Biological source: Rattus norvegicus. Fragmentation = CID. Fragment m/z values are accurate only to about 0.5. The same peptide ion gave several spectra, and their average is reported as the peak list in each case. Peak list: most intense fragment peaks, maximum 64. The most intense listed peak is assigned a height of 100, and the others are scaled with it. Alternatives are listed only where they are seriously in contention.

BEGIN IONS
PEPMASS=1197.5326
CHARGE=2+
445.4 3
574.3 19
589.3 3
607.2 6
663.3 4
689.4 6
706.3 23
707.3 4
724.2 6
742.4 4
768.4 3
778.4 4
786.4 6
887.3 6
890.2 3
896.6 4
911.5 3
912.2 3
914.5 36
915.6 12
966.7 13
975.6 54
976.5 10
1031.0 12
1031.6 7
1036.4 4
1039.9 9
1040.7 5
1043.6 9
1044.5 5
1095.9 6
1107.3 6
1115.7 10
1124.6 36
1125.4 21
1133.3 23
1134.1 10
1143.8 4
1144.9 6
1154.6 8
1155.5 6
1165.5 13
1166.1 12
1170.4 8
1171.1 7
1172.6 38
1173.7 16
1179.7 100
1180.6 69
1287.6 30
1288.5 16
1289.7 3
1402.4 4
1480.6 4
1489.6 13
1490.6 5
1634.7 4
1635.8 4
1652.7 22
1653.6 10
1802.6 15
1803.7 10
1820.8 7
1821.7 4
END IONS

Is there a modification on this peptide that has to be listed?
No, nothing to report.

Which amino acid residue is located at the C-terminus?
Lysine (K).

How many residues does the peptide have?
Number of residues: 21.

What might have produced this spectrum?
{"EGEEPTVYSDDEEPKDEAARK": 0.99}

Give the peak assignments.
975.6: y17^2 or b17^2, 1172.6: y10, 914.5: y8, 1124.6: b20^2, 1287.6: y11, 1133.3: y20^2, 1652.7: y14, 574.3: y5, 1288.5: y11 13C, 1173.7: y10 13C, 1802.6: b16-H2O, 1489.6: y13, 915.6: y8 13C, 1031.0: y18-H2O^2, 1653.6: y14 13C, 1039.9: y18^2, 1043.6: y9, 1154.6: y10-H2O, 1820.8: b16, 724.2: b7-H2O, 887.3: b8-H2O, 689.4: y6, 1107.3: b10, 1490.6: y13 13C, 1044.5: y9 13C, 1480.6: b13, 742.4: b7, 1821.7: b16 13C, 896.6: y8-H2O, 1635.8: y14-H2O 13C, 1634.7: y14-H2O, 445.4: y4

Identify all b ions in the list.
b7, b10, b13, b16 and b20.